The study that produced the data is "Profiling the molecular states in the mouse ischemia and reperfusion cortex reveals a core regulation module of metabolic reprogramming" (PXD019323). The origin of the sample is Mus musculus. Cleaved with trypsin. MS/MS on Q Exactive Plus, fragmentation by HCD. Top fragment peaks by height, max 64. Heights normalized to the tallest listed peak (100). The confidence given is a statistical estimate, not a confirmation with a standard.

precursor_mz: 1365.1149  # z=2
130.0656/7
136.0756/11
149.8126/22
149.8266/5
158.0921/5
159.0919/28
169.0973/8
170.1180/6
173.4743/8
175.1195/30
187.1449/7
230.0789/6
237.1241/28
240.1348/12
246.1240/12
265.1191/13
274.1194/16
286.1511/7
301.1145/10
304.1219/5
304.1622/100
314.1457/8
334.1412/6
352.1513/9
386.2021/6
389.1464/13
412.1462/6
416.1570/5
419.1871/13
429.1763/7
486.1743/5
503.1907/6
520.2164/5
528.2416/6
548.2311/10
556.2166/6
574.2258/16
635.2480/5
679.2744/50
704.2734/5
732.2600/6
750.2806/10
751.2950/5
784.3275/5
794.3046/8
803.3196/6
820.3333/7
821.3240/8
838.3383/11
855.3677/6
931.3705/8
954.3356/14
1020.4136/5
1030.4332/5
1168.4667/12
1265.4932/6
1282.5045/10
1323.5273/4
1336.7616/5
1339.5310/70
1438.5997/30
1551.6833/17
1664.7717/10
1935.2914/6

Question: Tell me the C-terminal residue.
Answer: Arginine, R.

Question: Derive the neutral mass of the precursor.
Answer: The m/z less the proton mass (1.00728), all multiplied by 2, is 2728.215 Da.

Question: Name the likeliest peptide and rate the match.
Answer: TYSWDNAQVLLVGNK[hydroxyisobutyryl]C[Carbamidomethyl]DMEDER
ID confidence: strong, 90%

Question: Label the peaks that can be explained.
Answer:
* 304.1622 = y2
* 1339.5310 = y10
* 679.2744 = y5
* 175.1195 = y1
* 1438.5997 = y11
* 237.1241 = a2
* 159.0919 = immonium W
* 1551.6833 = y12
* 274.1194 = int. SW
* 954.3356 = y7
* 389.1464 = int. SWD
* 419.1871 = y3
* 265.1191 = b2
* 1168.4667 = y8
* 246.1240 = int. SW-CO
* 838.3383 = b7
* 136.0756 = immonium Y
* 750.2806 = b6-NH3
* 1664.7717 = y13
* 548.2311 = y4
* 1282.5045 = y9
* 301.1145 = int. DNA
* 352.1513 = b3
* 794.3046 = y6
* 314.1457 = int. NAQ
* 820.3333 = b7-H2O
* 429.1763 = int. DNAQ
* 286.1511 = y2-H2O
* 230.0789 = int. DN
* 386.2021 = int. GNK[hydroxyisobutyryl]
* 334.1412 = b3-H2O
* 503.1907 = int. SWDN
* 1265.4932 = y9-NH3
* 635.2480 = b5-H2O
* 520.2164 = b4-H2O
* 416.1570 = int. WDN
* 158.0921 = y1-NH3

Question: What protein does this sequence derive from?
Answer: Ras-related protein Rab-3A (Rab3a, P63011), residues 122 to 143.

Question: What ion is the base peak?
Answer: Assignment for m/z 304.1622: y2, i.e. the last 2 residues (ER), charge 1+.

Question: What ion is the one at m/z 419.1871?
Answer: Peak m/z 419.1871 -> y3: the last 3 residues (DER), charge 1+.

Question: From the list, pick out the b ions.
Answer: b2, b3 and b7.